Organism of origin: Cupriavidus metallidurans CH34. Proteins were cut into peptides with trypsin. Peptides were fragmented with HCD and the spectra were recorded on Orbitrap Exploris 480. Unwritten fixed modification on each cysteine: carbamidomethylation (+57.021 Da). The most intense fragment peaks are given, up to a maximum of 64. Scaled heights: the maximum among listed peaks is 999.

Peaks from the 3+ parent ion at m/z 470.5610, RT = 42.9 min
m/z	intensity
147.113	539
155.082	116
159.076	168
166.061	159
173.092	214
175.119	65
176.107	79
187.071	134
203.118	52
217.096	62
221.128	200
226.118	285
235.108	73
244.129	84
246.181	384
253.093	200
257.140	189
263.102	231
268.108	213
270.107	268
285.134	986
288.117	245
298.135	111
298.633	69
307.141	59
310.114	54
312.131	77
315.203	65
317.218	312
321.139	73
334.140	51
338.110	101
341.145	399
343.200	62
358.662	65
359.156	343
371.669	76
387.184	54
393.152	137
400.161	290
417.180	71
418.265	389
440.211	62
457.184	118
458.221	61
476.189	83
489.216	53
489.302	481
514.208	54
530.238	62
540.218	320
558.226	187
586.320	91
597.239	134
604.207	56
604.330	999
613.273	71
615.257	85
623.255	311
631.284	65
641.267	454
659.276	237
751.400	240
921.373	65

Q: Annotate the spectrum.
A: y_1 147.11 | internal AT-H2O 155.08 | internal GT 159.08 | internal AT 173.09 | internal DA 187.07 | internal ATA-H2O 226.12 | internal FD-CO 235.11 | internal ATA 244.13 | y_2 246.18 | internal HD 253.09 | a_2 257.14 | internal FD 263.10 | internal DAT-H2O 270.11 | b_2 285.13 | internal DAT 288.12 | internal HDG 310.11 | y_3 317.22 | b_6-H2O^2+ 321.14 | internal FDA 334.14 | internal ATAV 343.20 | internal DATA 359.16 | b_3 400.16 | y_4 418.27 | b_4 457.18 | y_5 489.30 | a_5 530.24 | b_5-H2O 540.22 | b_5 558.23 | y_6-H2O 586.32 | y_6 604.33 | a_6 631.28 | b_6-H2O 641.27 | b_6 659.28 | y_7 751.40 | b_8 921.37

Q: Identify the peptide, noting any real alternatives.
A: FHDGTTFDATAVK
Reliability: 99%
Competing matches: none

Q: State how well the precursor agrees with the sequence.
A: The calculated m/z comes out at 470.5614, for an error of -0.8 ppm.